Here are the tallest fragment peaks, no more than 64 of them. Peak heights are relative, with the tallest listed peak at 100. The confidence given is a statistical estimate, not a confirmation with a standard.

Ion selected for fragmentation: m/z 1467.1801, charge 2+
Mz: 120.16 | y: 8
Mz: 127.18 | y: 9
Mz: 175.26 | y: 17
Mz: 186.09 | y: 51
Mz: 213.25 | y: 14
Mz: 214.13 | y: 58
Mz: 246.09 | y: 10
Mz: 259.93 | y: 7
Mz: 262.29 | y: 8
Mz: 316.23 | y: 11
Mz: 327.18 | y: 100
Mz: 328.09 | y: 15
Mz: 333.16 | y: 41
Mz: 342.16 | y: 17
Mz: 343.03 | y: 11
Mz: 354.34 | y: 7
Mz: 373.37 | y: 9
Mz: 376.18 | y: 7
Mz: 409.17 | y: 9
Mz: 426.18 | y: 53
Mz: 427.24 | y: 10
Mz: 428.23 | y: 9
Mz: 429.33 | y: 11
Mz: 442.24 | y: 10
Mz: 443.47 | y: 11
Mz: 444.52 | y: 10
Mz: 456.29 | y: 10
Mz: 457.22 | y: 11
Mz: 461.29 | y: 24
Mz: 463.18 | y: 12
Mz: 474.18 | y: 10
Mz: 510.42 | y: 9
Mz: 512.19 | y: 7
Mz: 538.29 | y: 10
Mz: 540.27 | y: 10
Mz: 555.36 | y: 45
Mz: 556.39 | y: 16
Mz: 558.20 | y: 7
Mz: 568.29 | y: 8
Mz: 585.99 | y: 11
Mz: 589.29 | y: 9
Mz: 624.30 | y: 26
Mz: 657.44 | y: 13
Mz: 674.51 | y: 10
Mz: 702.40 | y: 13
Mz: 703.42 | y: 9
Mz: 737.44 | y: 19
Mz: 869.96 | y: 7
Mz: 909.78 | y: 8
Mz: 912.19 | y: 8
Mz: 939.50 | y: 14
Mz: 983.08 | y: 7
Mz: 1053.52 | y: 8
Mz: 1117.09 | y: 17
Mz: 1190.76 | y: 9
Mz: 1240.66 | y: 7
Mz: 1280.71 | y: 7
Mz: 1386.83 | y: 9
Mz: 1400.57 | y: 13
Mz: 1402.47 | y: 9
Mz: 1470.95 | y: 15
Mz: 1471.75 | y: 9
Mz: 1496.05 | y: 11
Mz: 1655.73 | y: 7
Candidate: NVIVEFPSYDDALAC[Carbamidomethyl]WNSDLYQSAR [almost certain, 99%]
Mods: carbamidomethylation on C15 | Calculated monoisotopic mass: 2932.3338 Da | Share of listed intensity explained: 57% | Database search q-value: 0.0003 | Residues whose order the peaks leave open: N1-V2, P7-W16, S18-D19
Peak assignments: 327.18 b3, 214.13 b2, 426.18 b4, 186.09 a2, 555.36 b5, 333.16 y3, 624.30 y5, 461.29 y4, 737.44 y6, 175.26 y1, 556.39 b5 iso1, 939.50 y8, 702.40 b6, 316.23 y3-NH3, 538.29 b5-NH3, 427.24 b4 iso1, 246.09 y2, 674.51 a6, 409.17 b4-NH3, 120.16 immonium F, 1053.52 y9

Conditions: Sample source (organism): Methylorubrum extorquens PA1. Conditions of this sample: strain: PA1; material: bacterial cells. The peptides result from digestion with trypsin. Spectra were recorded on Orbitrap Fusion using HCD fragmentation. Expect fragment mass errors of up to 0.5 m/z.